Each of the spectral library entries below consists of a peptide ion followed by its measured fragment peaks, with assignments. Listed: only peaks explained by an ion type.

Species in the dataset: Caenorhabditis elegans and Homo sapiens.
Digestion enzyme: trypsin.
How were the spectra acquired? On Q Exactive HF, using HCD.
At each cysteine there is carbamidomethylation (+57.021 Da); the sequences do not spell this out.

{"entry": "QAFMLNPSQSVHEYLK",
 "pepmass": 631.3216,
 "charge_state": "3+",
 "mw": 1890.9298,
 "mzs": [130.087, 136.076, 147.113, 157.097, 172.108, 182.093, 185.092, 200.104, 228.135, 251.123, 260.197, 267.110, 279.117, 329.160, 330.144, 347.171, 460.202, 552.303, 573.287, 594.308, 687.331, 689.364, 875.468, 1003.522, 1090.549, 1187.606],
 "intensities": [709, 670, 1000, 253, 561, 415, 322, 531, 303, 468, 293, 262, 376, 284, 760, 426, 501, 235, 291, 805, 725, 528, 567, 389, 379, 722],
 "annotation": ["y1-NH3+", "imm(Y)", "y1+", "PS-CO internal", "a2+", "b2-H2O+", "PS internal", "b2+", "LN internal", "FM-CO internal", "y2+", "HE internal", "FM internal", "b3-H2O+", "b3-NH3+", "b3+", "b4-H2O+", "y4+", "b5-H2O+", "y10++", "b6-H2O+", "y5+", "y7+", "y8+", "y9+", "y10+"]}
Estimated confidence: secure

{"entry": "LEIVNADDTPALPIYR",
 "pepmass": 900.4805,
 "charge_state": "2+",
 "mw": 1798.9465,
 "mzs": [136.076, 175.119, 215.139, 243.134, 356.219, 548.321, 829.496, 930.546, 1045.573, 1160.596, 1231.626, 1345.676, 1444.733],
 "intensities": [232, 242, 287, 1000, 307, 462, 489, 337, 208, 276, 233, 390, 190],
 "annotation": ["imm(Y)", "y1+", "a2+", "b2+", "b3+", "y4+", "y7+", "y8+", "y9+", "y10+", "y11+", "y12+", "y13+"]}
Estimated confidence: secure

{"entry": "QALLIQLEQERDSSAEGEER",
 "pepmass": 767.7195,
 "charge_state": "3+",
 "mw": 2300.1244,
 "mzs": [172.108, 175.119, 182.093, 185.129, 200.103, 242.151, 295.177, 296.160, 304.162, 313.187, 408.261, 409.246, 490.227, 568.255, 696.804, 761.322, 761.710, 817.869, 864.367, 872.899, 873.382, 881.897, 938.439, 994.981, 1051.521, 1087.036],
 "intensities": [165, 293, 204, 78, 217, 99, 154, 163, 267, 362, 112, 166, 154, 85, 113, 188, 465, 346, 220, 156, 289, 782, 1000, 538, 596, 102],
 "annotation": ["a2+", "y1+", "b2-H2O+", "AL internal", "b2+", "IQ internal", "b3-H2O+", "b3-NH3+", "y2+", "b3+", "b4-H2O+", "b4-NH3+", "y4+", "y10++", "y12++", "y13++", "parent-H2O+++", "y14++", "y8+", "y15-H2O++", "y15-NH3++", "y15++", "y16++", "y17++", "y18++", "y19++"]}
Estimated confidence: secure